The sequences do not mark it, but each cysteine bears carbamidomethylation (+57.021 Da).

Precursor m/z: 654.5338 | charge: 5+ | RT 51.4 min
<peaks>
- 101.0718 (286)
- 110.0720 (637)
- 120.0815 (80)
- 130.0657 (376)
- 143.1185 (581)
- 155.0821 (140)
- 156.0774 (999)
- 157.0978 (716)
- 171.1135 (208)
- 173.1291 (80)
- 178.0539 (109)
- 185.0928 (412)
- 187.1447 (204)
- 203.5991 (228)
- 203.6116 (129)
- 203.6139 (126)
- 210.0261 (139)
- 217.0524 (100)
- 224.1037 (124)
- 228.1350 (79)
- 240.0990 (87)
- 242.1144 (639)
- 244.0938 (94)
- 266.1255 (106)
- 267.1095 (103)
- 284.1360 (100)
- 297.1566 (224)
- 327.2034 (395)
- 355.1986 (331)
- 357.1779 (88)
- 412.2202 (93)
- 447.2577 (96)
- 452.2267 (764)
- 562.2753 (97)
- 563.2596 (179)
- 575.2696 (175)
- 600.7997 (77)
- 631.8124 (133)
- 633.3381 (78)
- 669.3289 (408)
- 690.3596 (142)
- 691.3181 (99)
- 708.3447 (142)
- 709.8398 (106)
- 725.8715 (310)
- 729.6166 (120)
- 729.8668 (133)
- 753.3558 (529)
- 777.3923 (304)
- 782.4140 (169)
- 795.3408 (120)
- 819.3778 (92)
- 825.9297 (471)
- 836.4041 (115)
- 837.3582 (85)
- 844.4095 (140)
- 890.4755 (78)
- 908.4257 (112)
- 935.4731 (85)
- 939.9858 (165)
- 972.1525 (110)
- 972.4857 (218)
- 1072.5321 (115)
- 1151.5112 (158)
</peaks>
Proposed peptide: SPGLGGGEGGSHGVIQDLSILHQHVQQQPAQH, probability 99%
Mods: none
Precursor mass error: +5.9 ppm
Intensity explained: 78%
Bonds covered: 21 of 31
From protein: Zinc finger protein 281 (ZNF281, Q9Y2X9)
Species: Homo sapiens
Measured neutral mass: 3267.633 Da
What each peak is: 101.0718 = imm(Q); 110.0720 = imm(H); 143.1185 = GL-CO internal; 155.0821 = PG internal; 156.0774 = y1; 157.0978 = a2; 171.1135 = GL internal; 185.0928 = b2; 224.1037 = b3-H2O; 228.1350 = VQ internal; 242.1144 = b3; 244.0938 = QD internal; 266.1255 = y2-H2O; 267.1095 = y2-NH3; 284.1360 = y2; 297.1566 = QPA internal; 327.2034 = a4; 355.1986 = b4; 357.1779 = IQD internal; 412.2202 = b5; 452.2267 = y4; 563.2596 = y5-NH3; 575.2696 = b14^2+; 600.7997 = y10^2+; 631.8124 = b15^2+; 669.3289 = y11^2+; 690.3596 = b22^3+; 691.3181 = y6-NH3; 708.3447 = y6; 725.8715 = y12^2+; 753.3558 = b17^2+; 782.4140 = y13^2+; 819.3778 = y7-NH3; 825.9297 = y14^2+; 836.4041 = y7; 844.4095 = b19-H2O^2+; 935.4731 = y8; 939.9858 = y16^2+; 972.1525 = b29^3+; 972.4857 = b29^3+ iso1; 1072.5321 = y9

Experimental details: organism=Homo sapiens. U2OS cells expressing lysine-deficient tagged SUMO; SUMO conjugates purified, digested, SUMO-modified peptides enriched and analysed unfractionated and in fractions by nanoLC-MS/MS on a Q Exactive HF. Recorded for this sample: strain: U2OS; material: cells; method: Q Exactive HF; fraction: F2. Spectra were acquired by HCD fragmentation.